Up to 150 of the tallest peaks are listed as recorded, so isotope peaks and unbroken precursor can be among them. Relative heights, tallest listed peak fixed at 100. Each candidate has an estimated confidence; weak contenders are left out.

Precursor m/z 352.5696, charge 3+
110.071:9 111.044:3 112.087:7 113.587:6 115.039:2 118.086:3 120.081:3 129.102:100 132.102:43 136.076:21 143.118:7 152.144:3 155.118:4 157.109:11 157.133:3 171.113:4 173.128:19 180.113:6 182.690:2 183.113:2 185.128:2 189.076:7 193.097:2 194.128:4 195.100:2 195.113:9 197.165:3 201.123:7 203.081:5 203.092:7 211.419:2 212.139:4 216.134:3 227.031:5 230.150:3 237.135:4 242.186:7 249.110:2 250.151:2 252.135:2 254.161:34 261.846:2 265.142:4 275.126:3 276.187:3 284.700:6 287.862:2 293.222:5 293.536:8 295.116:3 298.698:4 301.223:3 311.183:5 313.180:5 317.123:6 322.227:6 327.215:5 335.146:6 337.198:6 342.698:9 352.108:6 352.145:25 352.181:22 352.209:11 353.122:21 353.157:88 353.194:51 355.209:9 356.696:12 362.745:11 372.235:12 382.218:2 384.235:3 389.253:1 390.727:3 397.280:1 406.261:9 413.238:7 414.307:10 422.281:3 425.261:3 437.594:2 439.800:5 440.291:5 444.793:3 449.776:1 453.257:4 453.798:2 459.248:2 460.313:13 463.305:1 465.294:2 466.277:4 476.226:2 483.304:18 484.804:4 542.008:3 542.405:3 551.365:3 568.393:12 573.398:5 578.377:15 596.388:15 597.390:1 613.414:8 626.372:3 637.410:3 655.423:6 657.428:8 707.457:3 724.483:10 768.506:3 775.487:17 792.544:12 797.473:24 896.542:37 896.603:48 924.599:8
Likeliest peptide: RPTKLKSLI
Match confidence: 0.75
Other possibilities: RPTKLKSLL (prob. 0.25)
Mass alone cannot separate the I and L versions.
Precursor neutral mass: 1054.687 Da
Peak annotations for the first candidate: 132.102 y1; 460.313 y4; 573.398 y5; 254.161 b2; 355.209 b3; 483.304 b4; 596.388 b5; 298.698 b5++; 724.483 b6; 362.745 b6++; 406.261 b7++; 924.599 b8; 237.135 b2-NH3; 337.198 b3-H2O; 465.294 b4-H2O; 466.277 b4-NH3; 578.377 b5-H2O; 707.457 b6-NH3; 453.798 b8-H2O++; 327.215 a3; 568.393 a5; 896.603 a8; 112.087 imm. R-NH3; 597.390 b5 isotope

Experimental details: Biological source: Homo sapiens. Conditions of this sample: material: lung tumor tissue; clinical group: non-small cell lung carcinoma; extract: MHC class I immunoprecipitation (W6/32), eluted peptides. Which protease was used? None; the peptides were measured undigested. Instrument used: orbitrap.